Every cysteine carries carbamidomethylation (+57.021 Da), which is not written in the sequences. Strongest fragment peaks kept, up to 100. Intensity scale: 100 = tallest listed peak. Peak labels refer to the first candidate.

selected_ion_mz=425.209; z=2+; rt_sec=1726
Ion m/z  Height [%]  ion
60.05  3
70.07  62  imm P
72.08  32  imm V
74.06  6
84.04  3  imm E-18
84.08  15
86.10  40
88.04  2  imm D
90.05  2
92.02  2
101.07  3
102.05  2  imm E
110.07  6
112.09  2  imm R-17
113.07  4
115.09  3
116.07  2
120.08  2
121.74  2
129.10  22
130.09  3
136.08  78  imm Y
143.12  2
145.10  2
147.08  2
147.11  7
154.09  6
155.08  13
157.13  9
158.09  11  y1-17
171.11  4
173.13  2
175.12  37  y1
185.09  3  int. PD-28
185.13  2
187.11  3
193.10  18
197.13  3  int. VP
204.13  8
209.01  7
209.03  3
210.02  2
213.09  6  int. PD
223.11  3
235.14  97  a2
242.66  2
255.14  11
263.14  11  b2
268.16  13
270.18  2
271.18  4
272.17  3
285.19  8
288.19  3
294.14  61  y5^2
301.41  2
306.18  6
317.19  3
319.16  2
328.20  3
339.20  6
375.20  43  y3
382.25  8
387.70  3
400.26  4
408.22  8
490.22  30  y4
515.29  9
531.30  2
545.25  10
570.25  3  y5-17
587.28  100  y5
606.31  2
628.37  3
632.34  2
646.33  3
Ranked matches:
* YVPDAER (0.85)
Modified residues: none
Explained intensity: 64%
Backbone bonds with an ion: 4 of 6
Protein match: Cobaltochelatase subunit CobN (cobN, A0A9R0P3W8)
Protein's organism: Amycolatopsis mediterranei
Neutral mass: 848.403 Da
Stretches of unproven order: Y1-V2, A5-E6

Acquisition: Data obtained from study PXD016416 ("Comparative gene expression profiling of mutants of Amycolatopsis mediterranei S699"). The sample material stems from Amycolatopsis mediterranei S699. Sample conditions: material: cells. Cleaved with trypsin. Measurements were performed with Q Exactive as the instrument.